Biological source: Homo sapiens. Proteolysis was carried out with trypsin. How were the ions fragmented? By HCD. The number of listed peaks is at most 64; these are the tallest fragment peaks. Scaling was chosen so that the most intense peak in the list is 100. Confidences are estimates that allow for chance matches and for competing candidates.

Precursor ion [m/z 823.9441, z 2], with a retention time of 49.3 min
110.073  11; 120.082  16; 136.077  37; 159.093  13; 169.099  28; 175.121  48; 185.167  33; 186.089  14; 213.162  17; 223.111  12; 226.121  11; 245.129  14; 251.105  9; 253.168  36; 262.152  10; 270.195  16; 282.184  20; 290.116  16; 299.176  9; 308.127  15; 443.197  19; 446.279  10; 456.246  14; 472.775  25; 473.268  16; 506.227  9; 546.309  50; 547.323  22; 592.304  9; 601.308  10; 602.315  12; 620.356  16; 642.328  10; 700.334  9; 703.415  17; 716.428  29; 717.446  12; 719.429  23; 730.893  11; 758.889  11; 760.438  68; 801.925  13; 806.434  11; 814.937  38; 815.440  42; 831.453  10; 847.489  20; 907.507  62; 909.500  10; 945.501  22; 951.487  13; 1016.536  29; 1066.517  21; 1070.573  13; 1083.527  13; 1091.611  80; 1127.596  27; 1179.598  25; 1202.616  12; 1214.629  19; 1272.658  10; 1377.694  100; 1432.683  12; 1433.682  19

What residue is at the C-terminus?
Arginine, symbol R.

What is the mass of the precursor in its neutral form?
1645.874 Da, the result of (m/z minus 1.00728) times 2.

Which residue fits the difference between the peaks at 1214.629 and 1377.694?
A difference of 163.065 is observed; it matches tyrosine (Y), residue mass 163.063.

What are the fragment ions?
y1 at 175.121, y2 at 262.152, y4 at 446.279, y5 at 547.323, y7 at 703.415, y8 at 760.438, y9 at 907.507, y10 at 1070.573, y11 at 1127.596, y12 at 1214.629, y13 at 1377.694, b2 at 270.195, b11++ at 601.308, b12 at 1272.658, y2-NH3 at 245.129, y14-NH3++ at 758.889, b2-NH3 at 253.168, b10-NH3 at 1083.527, b11-H2O++ at 592.304, p-H2O++ at 814.937, YS-CO internal at 223.111, YS internal at 251.105, YSG-H2O internal at 290.116, YSG internal at 308.127, immonium F at 120.082, immonium Y at 136.077, p-H2O++ isotope at 815.440

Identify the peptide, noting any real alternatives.
LRYSGYFGGVTALSR (very strong, 99%)

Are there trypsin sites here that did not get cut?
The count is 1, after R2.